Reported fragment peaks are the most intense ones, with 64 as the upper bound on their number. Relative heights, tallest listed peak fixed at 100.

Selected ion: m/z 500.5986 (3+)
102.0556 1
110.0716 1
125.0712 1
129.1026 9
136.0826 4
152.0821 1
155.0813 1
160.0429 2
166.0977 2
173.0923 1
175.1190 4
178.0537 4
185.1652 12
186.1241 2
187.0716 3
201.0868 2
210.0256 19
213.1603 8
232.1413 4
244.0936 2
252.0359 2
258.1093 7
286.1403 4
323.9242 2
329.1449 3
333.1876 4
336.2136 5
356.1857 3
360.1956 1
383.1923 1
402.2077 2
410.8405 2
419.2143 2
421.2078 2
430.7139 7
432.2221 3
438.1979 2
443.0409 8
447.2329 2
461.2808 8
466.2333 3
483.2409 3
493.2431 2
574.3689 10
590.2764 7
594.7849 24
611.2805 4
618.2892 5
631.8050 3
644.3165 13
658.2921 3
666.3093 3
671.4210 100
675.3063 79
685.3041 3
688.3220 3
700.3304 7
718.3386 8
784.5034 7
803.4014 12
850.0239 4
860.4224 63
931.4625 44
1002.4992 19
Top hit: LVVGEAAGKGGEAEGR
Confidence: high, 99%
Runners-up: nothing close
PTMs: none
Chemical formula: C62H106N20O23
Theoretical neutral mass: 1498.7740 Da
Precursor error: +0.0 ppm
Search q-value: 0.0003
Protein: Glycoside hydrolase (CHLRE_03g171050v5, A0A2K3DX29)
Protein positions: 484-499
Ions assigned:
ion	m/z
immonium E	102.0556
int. EA-28	173.0923
y1	175.1190
a2	185.1652
int. GK	186.1241
int. GE	187.0716
int. EA	201.0868
b2	213.1603
y2	232.1413
int. GGE	244.0936
int. GEA	258.1093
int. VGE	286.1403
int. GEAA	329.1449
y8^2	402.2077
y9^2	430.7139
y4	432.2221
y10^2	466.2333
y11-17^2	493.2431
y13^2	594.7849
y6	618.2892
y14^2	644.3165
y7	675.3063
y8	803.4014
y9	860.4224
y10	931.4625
y11	1002.4992
Likely co-fragmented peptide: KTASSDQLPLKTGR (3+), giving y3 333.1876, y4 461.2808, y5 574.3689, b6 590.2764, y6 671.4210, b7 718.3386, y7 784.5034

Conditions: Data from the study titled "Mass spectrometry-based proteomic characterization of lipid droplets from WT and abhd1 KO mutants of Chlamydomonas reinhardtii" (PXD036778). Sample origin: Chlamydomonas reinhardtii. Sample details: material: isolated lipid droplets; treatment: nitrogen starvation; genotype: abhd1-2 knockout. For digestion, trypsin was used. Mass spectrometer used: Q Exactive HF.